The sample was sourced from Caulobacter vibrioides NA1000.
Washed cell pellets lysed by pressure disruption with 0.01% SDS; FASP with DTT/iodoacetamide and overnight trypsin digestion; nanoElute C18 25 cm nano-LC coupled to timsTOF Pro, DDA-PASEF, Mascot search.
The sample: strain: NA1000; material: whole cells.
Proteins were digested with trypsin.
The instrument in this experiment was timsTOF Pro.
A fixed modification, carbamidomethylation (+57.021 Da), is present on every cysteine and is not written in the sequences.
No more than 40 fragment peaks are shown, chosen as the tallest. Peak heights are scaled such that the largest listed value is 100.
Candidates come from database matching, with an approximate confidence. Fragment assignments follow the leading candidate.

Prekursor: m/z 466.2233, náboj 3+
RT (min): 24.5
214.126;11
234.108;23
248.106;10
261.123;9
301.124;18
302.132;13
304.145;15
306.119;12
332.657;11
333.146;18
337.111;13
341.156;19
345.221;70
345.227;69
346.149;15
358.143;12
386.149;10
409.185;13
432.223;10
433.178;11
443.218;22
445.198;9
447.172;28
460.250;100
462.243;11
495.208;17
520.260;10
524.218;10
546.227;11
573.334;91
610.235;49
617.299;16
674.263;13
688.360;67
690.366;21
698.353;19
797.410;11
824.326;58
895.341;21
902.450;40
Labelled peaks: 345.227 -> y3 | 460.250 -> y4 | 573.334 -> y5 | 688.360 -> y6 | 902.450 -> y8 | 520.260 -> y9^2 | 617.299 -> y11^2 | 495.208 -> b4 | 248.106 -> b4^2 | 610.235 -> b5 | 824.326 -> b7 | 443.218 -> y4-NH3 | 346.149 -> b6-H2O^2 | 546.227 -> b10-H2O^2 | 447.172 -> int HGHD
Peptide: YHGHDVDLN[Deamidated]GLR
Confidence: secure, 99%
Theoretical neutral mass: 1395.6531 Da | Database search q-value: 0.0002 | Protein: Type I secretion protein CdzA, transmembrane ATPase/peptidase (cdzA, A0A0H3C646) | Position in protein: 50-61 | Species: Caulobacter vibrioides | Observed mass: 1395.648 Da | Stretches of unproven order: H2-G3, G10-R12